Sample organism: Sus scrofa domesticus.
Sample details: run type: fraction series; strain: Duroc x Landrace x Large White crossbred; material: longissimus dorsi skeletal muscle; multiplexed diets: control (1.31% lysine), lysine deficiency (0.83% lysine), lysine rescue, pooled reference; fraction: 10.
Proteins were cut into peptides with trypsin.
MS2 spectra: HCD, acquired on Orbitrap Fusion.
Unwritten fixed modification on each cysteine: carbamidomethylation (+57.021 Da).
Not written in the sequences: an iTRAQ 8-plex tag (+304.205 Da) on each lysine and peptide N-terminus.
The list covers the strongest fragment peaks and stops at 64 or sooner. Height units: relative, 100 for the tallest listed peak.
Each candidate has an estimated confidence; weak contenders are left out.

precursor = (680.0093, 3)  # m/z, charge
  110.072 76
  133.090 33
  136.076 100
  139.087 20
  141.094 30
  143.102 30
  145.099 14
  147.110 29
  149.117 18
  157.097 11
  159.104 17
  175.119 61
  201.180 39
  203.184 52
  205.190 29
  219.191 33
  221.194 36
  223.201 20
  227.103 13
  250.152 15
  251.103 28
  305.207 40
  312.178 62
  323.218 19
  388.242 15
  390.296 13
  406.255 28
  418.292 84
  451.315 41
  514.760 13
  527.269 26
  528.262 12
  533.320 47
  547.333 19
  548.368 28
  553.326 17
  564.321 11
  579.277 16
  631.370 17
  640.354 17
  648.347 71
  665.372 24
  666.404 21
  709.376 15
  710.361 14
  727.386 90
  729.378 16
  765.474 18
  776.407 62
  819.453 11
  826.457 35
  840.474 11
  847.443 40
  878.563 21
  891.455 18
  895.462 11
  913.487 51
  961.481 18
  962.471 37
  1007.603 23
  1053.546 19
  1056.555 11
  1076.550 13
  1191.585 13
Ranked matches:
- LDDQAN[Deamidated]YSVSLTNHR [0.90]
- LDDQANYSVSLTNHR picked at isotope +1 [0.10]
Molecular formula: C79[13C]7H136N25[15N]O31
Calculated mass: 2037.0070 Da
Precursor mass error: -0.5 ppm
Matched intensity: 52%
Bond coverage: 13 of 14
Neutral mass: 2037.006 Da
Order taken from the database: T12-N13
Peak identities, assuming the first:
imm. Y: 136.08
y(6): 727.39
b(1): 418.29
imm. H: 110.07
b(3): 648.35
y(2): 312.18
b(4): 776.41
y(1): 175.12
y(8): 913.49
b(2): 533.32
b(5): 847.44
b(6): 962.47
y(7): 826.46
int. YS: 251.10
y(4): 527.27
y(5): 640.35
y(6)-H2O: 709.38
y(6)-NH3: 710.36
a(1): 390.30
y(10): 1191.59
y(9): 1076.55
a(5): 819.45
y(8)-H2O: 895.46